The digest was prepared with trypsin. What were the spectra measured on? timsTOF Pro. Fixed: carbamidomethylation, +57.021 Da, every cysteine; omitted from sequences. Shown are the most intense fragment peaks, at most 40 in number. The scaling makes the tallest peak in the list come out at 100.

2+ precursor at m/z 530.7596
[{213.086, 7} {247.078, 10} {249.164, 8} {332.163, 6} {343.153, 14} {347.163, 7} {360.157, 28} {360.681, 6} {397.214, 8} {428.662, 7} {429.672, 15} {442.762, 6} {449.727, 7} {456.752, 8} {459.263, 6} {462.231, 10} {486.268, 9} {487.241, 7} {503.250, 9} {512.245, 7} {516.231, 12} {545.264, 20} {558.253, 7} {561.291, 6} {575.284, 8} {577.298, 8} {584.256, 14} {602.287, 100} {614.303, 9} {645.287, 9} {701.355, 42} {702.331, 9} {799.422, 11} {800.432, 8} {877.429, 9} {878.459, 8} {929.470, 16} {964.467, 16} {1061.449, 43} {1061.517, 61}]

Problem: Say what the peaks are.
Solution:
y6: 602.287
y7: 701.355
b3: 360.157
y5: 545.264
y9: 929.470
b2: 247.078
y3: 347.163
a3: 332.163

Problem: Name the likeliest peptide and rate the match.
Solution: {"MDLVGPTGDR": "high, 99%"}